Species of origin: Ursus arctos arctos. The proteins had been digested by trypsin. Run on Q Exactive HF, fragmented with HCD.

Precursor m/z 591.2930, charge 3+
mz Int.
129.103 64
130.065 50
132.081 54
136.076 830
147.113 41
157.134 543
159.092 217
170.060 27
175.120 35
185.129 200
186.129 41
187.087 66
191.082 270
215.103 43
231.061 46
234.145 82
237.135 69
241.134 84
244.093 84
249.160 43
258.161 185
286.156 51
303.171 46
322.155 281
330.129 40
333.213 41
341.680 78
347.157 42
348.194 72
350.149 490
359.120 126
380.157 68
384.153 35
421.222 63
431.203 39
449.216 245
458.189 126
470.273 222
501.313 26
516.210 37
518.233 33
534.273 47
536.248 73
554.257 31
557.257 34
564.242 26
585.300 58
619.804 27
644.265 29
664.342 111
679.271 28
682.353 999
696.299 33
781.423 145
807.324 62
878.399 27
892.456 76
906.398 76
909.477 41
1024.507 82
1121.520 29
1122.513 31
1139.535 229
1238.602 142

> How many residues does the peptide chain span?
Length: 15 residues.

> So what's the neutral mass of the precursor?
1770.857 Da [(m/z − 1.00728) × 3].

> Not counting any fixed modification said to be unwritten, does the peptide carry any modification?
Negative.

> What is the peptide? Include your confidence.
ALYWVDDQVPDHVSK
How sure: confident, 99%

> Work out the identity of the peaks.
129.103 -> y1-H2O | 136.076 -> immonium Y | 147.113 -> y1 | 157.134 -> a2 | 159.092 -> immonium W | 185.129 -> b2 | 215.103 -> internal VD | 231.061 -> internal DD | 234.145 -> y2 | 237.135 -> internal HV | 244.093 -> internal DQ | 258.161 -> internal WV-CO | 286.156 -> internal WV | 322.155 -> internal YW-CO | 330.129 -> internal VDD | 333.213 -> y3 | 341.680 -> y6(2+) | 348.194 -> b3 | 350.149 -> internal YW | 359.120 -> internal DDQ | 449.216 -> internal YWV | 458.189 -> internal VDDQ | 470.273 -> y4 | 516.210 -> internal WVDD | 534.273 -> b4 | 536.248 -> internal PDHVS | 585.300 -> y5 | 619.804 -> y11(2+) | 664.342 -> y6-H2O | 682.353 -> y6 | 781.423 -> y7 | 892.456 -> y8-NH3 | 909.477 -> y8 | 1024.507 -> y9 | 1121.520 -> y10-H2O | 1122.513 -> y10-NH3 | 1139.535 -> y10 | 1238.602 -> y11

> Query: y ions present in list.
y1, y2, y3, y4, y5, y6, y7, y8, y9, y10 and y11.

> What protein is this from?
Apolipoprotein B (APOB, A0A452SJS0, Ursus americanus), residues 706 to 720 (other genes whose proteins hold it: 1).

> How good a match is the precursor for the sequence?
Expected m/z 591.2932; deviation -0.3 ppm.